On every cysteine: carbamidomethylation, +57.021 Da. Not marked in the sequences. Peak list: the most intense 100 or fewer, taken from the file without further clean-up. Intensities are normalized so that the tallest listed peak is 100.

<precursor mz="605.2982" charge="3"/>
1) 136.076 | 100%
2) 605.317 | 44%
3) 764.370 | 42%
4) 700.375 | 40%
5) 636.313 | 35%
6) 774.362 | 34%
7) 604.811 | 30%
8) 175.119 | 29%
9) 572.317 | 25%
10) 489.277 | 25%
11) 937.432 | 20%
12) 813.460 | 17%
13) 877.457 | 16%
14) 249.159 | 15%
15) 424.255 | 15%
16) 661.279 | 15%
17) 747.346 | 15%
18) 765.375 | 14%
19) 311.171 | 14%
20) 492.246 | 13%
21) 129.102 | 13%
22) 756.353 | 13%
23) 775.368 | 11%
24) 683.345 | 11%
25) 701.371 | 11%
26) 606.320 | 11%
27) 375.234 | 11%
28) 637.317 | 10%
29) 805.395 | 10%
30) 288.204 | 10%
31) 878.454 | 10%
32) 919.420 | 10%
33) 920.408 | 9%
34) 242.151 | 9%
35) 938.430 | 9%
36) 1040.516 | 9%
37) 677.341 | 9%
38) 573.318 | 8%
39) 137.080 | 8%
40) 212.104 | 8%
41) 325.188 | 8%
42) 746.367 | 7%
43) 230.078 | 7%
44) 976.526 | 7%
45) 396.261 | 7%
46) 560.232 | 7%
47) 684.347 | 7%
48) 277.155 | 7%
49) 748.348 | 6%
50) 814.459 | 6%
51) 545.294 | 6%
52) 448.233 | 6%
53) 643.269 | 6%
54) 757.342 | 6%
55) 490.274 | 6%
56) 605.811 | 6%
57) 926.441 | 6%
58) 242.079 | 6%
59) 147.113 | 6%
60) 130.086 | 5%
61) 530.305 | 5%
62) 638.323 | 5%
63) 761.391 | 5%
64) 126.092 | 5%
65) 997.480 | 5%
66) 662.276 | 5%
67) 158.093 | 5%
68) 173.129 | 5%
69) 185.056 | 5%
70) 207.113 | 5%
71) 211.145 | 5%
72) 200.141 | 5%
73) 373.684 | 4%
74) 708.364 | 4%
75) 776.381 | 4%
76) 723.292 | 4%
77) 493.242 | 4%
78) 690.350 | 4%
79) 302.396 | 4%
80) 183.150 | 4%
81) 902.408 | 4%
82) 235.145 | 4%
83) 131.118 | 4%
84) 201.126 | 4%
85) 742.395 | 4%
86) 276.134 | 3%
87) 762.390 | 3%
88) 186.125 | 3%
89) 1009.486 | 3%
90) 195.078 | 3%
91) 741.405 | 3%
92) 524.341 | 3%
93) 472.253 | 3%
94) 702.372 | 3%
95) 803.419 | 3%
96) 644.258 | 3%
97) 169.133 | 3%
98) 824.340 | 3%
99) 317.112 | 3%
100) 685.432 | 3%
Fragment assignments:
m/z 175.119: y1 +R
m/z 288.204: y2 +L
m/z 375.234: y3 +S
m/z 489.277: y4 +N
m/z 636.313: y5 +M[Oxidation]
m/z 764.370: y6 +Q
m/z 877.457: y7 +L
m/z 1040.516: y8 +Y
m/z 230.078: b2 +DN
m/z 317.112: b3 +S
m/z 560.232: b5 +KN[Deamidated]
m/z 661.279: b6 +T
m/z 774.362: b7 +L
m/z 937.432: b8 +Y
m/z 158.093: y1-17
m/z 472.253: y4-17
m/z 572.317: y5-64
m/z 700.375: y6-64
m/z 746.367: y6-18
m/z 747.346: y6-17
m/z 373.684: y6-18(2+)
m/z 813.460: y7-64
m/z 976.526: y8-64
m/z 643.269: b6-18
m/z 644.258: b6-17
m/z 756.353: b7-18
m/z 757.342: b7-17
m/z 919.420: b8-18
m/z 920.408: b8-17
m/z 173.129: internal-SL-28
m/z 201.126: internal-SL
m/z 242.151: internal-LQ
m/z 249.159: internal-LY-28
m/z 277.155: internal-LY
m/z 136.076: imm(Y)
m/z 137.080: imm(Y) isotope
m/z 573.318: y5-64 isotope
m/z 637.317: y5 isotope
m/z 638.323: y5 2nd isotope
m/z 748.348: y6-17 isotope
m/z 765.375: y6 isotope
m/z 775.368: b7 isotope
m/z 814.459: y7-64 isotope
m/z 878.454: y7 isotope
m/z 938.430: b8 isotope
Match: DNSKN[Deamidated]TLYLQM[Oxidation]NSLR, good; alternatively DN[Deamidated]SKNTLYLQM[Oxidation]NSLR, speculative
Mods: deamidation on N5 and oxidation on M11
Chemical formula: C75H124N22O28S
Precursor error: +2.8 ppm
Share of listed intensity explained: 63%
Bond coverage: 12 of 14
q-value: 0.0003
Observed mass: 1812.873 Da

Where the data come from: Derived from Homo sapiens. Experimental condition: material: wound fluid; clinical group: fingertip amputation wound; treatment: silicone finger cap. Enzyme: trypsin. For these measurements the instrument was Q Exactive HF.